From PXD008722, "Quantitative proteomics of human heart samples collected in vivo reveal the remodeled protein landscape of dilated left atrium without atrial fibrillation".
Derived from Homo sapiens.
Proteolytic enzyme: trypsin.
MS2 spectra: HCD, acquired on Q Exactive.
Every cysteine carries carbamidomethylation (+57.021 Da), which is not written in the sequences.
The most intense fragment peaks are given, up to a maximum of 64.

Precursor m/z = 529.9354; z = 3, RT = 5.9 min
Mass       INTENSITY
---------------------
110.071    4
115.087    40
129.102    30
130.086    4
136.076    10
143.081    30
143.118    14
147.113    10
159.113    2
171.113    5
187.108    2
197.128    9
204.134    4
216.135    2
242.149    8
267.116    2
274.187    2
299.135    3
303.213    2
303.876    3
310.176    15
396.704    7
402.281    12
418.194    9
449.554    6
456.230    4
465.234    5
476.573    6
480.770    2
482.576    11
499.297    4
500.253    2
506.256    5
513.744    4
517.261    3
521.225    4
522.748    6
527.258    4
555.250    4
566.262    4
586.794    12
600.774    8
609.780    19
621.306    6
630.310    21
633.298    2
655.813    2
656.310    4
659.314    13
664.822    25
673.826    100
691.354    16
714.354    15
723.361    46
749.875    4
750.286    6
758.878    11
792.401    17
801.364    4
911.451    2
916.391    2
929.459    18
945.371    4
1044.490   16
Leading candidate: AAVSSKDHTCEVRK [99%]
Chemical formula: C64H110N22O23S
Calculated mass: 1586.7835 Da
Intensity explained: 79%
Protein: Cardiomyopathy-associated protein 5 (CMYA5, Q8N3K9)
Taxon: Homo sapiens
Precursor neutral mass: 1586.784 Da
Order taken from the database: C10-E11
Annotated peaks: 147.113 y(1); 303.213 y(2); 402.281 y(3); 691.354 y(5); 792.401 y(6); 396.704 y(6)^2; 929.459 y(7); 465.234 y(7)^2; 1044.490 y(8); 522.748 y(8)^2; 586.794 y(9)^2; 630.310 y(10)^2; 673.826 y(11)^2; 449.554 y(11)^3; 723.361 y(12)^2; 482.576 y(12)^3; 758.878 y(13)^2; 506.256 y(13)^3; 143.081 b(2); 242.149 b(3); 129.102 y(1)-H2O; 130.086 y(1)-NH3; 911.451 y(7)-H2O; 456.230 y(7)-H2O^2; 513.744 y(8)-H2O^2; 621.306 y(10)-H2O^2; 664.822 y(11)-H2O^2; 714.354 y(12)-H2O^2; 749.875 y(13)-H2O^2; 115.087 a(2); 143.118 int(AV-CO); 159.113 int(VS-CO); 171.113 int(AV); 187.108 int(VS); 216.135 int(SK); 418.194 int(SSKD); 110.071 imm(H)